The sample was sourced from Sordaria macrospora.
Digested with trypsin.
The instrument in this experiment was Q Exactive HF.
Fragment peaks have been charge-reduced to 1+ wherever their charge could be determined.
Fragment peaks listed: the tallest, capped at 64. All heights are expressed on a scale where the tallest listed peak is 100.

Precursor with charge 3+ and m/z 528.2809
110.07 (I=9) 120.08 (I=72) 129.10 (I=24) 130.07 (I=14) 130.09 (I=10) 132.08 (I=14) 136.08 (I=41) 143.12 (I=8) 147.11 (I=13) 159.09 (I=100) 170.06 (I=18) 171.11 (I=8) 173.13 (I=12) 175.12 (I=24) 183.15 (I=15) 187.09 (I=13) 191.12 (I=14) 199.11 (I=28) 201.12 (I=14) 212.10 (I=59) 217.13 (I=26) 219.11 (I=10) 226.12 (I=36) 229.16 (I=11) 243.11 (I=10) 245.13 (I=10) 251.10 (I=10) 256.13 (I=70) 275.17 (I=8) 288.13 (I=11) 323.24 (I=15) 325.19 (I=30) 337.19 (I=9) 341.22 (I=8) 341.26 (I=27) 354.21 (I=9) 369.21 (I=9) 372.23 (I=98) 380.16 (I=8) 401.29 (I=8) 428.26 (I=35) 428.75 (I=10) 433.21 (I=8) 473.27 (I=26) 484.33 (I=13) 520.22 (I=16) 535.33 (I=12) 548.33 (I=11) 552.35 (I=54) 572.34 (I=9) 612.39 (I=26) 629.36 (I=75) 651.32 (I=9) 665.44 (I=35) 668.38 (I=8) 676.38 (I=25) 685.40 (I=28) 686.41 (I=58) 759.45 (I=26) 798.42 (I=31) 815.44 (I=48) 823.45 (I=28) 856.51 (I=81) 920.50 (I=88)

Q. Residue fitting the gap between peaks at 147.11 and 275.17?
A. Gap of 128.06 observed, consistent with residue mass 128.06 for glutamine (Q).

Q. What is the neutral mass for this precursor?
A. 1581.821 Da; that is (m/z − 1.00728) times 3.

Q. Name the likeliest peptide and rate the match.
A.
1. FASLSYVWGVTPQK: confident

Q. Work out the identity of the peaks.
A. immonium F (120.08) | y1-H2O (129.10) | y1-NH3 (130.09) | immonium Y (136.08) | y1 (147.11) | immonium W (159.09) | a2 (191.12) | b2 (219.11) | y2 (275.17) | b3-H2O (288.13) | y3-H2O (354.21) | y3 (372.23) | y4 (473.27) | y5 (572.34) | y6 (629.36) | b6-H2O (651.32) | y7-NH3 (798.42) | y7 (815.44)

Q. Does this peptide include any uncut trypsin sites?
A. Count: 0.